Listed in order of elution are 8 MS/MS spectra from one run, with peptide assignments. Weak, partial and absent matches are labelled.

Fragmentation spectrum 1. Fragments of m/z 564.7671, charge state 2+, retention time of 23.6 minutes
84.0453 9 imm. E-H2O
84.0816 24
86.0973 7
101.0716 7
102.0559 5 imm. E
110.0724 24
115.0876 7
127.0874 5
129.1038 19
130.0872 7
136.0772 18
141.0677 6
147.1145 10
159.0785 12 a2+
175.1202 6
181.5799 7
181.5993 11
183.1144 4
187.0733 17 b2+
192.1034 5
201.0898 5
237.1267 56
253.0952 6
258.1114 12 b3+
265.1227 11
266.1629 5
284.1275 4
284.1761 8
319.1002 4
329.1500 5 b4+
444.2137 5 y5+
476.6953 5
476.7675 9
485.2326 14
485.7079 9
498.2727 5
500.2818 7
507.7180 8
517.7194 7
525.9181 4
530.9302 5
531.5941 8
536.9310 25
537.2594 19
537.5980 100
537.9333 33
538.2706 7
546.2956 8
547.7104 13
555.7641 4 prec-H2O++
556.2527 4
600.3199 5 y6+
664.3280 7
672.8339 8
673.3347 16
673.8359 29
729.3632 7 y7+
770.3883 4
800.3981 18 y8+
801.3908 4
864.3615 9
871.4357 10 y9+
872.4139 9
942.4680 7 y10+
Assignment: GEAAAERPGEAA (90%)
Chemical formula: C45H73N15O19
Intensity explained: 15%
Source protein: Myristoylated alanine-rich C-kinase substrate (MARCKS, P29966)

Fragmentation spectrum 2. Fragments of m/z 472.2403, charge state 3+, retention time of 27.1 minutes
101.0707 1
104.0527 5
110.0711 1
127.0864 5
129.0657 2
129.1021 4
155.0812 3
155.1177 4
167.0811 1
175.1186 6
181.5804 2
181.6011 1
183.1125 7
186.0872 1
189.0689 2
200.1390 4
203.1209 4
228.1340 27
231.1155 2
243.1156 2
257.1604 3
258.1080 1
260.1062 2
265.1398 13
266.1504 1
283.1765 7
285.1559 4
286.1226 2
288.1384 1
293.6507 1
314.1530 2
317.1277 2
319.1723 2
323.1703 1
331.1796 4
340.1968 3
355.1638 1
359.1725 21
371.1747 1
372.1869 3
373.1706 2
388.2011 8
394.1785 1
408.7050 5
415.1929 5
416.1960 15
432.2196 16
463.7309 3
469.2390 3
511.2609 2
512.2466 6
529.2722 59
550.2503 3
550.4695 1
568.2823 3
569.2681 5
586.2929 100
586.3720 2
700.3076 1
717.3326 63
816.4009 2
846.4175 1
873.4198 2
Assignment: no confident match

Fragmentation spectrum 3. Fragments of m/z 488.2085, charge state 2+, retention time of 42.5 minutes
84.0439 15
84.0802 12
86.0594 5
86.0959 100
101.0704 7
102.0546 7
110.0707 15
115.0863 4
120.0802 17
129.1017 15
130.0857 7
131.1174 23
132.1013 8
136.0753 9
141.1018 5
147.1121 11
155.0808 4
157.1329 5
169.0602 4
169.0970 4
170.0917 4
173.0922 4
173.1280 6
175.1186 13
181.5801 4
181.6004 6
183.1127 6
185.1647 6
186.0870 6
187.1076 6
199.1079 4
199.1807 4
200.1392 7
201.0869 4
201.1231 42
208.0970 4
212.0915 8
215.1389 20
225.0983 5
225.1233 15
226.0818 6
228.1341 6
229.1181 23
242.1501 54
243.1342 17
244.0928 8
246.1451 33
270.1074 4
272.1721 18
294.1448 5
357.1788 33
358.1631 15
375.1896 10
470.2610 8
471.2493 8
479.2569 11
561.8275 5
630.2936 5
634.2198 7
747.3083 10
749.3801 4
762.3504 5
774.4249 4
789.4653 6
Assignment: unassigned

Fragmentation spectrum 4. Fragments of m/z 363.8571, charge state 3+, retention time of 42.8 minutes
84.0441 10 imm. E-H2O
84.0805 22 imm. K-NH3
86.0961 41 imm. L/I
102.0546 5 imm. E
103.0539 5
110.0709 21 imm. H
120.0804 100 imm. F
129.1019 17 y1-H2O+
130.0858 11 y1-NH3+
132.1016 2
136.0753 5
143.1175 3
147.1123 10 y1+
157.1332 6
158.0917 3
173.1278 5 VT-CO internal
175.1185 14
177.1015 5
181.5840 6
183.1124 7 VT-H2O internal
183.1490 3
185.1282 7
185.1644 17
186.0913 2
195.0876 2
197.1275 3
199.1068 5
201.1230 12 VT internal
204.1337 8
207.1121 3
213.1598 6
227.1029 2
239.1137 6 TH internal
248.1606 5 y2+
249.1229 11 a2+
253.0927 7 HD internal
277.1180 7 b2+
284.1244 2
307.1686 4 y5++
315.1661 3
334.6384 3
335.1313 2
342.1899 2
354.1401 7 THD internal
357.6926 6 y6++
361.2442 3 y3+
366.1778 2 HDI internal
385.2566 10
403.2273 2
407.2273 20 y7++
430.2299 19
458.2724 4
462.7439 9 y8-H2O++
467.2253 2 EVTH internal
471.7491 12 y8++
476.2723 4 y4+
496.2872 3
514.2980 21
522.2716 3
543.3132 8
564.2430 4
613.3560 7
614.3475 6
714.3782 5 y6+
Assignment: FEVTHDITK (99%)
Chemical formula: C49H76N12O16
Intensity explained: 64%
Source protein: Catalase (CAT, P04040)

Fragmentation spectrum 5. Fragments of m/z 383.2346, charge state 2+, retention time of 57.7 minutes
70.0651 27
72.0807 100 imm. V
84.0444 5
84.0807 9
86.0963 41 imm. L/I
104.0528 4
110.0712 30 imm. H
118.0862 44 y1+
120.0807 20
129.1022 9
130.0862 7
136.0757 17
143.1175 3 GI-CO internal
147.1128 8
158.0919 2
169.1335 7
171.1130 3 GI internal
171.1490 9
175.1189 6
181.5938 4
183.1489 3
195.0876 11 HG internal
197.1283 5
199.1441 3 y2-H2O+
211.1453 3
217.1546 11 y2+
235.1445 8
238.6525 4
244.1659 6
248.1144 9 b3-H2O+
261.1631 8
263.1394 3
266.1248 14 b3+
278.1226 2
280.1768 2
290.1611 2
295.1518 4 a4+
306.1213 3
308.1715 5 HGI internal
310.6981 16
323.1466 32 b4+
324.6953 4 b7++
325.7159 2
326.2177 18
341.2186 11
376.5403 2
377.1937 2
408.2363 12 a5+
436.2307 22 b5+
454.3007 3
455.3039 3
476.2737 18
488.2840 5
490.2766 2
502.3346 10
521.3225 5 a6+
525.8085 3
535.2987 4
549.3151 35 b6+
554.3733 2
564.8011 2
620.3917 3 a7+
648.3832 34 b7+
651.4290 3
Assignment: GAHGIIVV (95%)
Chemical formula: C35H60N10O9
Intensity explained: 59%

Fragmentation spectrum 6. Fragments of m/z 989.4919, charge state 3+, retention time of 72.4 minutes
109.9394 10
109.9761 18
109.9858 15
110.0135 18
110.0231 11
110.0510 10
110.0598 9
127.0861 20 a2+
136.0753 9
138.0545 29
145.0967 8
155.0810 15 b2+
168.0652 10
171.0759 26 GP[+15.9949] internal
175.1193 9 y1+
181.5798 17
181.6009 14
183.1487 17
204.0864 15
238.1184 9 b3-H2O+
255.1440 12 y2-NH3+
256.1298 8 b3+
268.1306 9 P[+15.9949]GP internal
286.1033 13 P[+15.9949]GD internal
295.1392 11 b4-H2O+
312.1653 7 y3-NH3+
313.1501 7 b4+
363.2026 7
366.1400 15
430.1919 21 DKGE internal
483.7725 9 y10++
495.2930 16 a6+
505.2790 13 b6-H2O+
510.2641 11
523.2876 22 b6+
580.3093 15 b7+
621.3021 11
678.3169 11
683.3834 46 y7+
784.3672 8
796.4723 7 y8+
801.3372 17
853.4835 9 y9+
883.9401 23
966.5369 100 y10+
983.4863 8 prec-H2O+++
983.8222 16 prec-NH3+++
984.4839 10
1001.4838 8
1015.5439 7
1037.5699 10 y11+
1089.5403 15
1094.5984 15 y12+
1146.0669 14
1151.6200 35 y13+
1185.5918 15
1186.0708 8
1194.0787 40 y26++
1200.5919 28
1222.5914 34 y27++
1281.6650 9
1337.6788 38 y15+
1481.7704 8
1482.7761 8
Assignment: GPTGPIGP[+15.9949]P[+15.9949]GPAGQP[+15.9949]GDKGEGGAP[+15.9949]GLP[+15.9949]GIAGPR (15%) / GPTGPIGPP[+15.9949]GP[+15.9949]AGQP[+15.9949]GDKGEGGAP[+15.9949]GLP[+15.9949]GIAGPR (15%)

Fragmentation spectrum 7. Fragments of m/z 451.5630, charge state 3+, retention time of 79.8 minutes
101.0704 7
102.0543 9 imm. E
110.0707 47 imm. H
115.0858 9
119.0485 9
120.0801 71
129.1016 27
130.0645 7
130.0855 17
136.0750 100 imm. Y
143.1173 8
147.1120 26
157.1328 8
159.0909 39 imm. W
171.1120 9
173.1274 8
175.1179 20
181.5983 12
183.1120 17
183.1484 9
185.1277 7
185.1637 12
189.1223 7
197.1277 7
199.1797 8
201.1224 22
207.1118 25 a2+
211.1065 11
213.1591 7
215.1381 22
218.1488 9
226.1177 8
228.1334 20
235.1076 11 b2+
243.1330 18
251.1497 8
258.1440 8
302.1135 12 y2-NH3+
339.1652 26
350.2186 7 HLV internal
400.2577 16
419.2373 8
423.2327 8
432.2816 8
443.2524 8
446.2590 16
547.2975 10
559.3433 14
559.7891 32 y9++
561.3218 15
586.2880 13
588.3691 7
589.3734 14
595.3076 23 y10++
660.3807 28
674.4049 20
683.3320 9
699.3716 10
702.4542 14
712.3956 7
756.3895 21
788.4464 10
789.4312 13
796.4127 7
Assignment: YAAELHLVHWN (30%)

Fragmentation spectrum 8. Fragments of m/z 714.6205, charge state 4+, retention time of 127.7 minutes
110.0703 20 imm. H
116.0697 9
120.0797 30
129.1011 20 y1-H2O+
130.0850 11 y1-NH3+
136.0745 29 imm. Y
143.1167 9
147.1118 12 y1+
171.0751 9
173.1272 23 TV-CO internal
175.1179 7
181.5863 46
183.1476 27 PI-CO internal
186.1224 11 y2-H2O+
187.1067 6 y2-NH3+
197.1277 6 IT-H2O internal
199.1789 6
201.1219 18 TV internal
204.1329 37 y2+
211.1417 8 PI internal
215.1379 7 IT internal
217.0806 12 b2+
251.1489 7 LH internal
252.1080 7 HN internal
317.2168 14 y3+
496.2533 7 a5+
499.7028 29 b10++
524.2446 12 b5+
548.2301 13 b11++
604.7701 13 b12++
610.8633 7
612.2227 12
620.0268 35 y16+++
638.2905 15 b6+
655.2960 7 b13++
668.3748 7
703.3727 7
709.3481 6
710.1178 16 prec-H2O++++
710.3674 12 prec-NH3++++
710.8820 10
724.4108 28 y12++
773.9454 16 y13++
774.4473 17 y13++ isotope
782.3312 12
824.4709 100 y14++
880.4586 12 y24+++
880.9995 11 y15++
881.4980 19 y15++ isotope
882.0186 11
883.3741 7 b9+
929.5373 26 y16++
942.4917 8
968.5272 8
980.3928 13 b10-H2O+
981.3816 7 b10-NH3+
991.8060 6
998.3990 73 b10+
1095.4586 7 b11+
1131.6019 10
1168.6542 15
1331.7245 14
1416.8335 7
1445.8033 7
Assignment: TDGLHNMGGDPITVIDEIRDLLYIGK (90%)
Chemical formula: C125H203N33O41S
Intensity explained: 75%
Source protein: Complement factor B (CFB, P00751)

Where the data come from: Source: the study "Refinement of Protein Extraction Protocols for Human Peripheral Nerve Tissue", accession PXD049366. This one is from Homo sapiens. Conditions of this sample: material: sural nerve tissue, fresh frozen; extract: RIPA buffer then 8 M urea, Bullet Blender; dose: 10000 µg tissue. The proteins were cleaved with trypsin. MS/MS on Orbitrap Eclipse, fragmentation by HCD.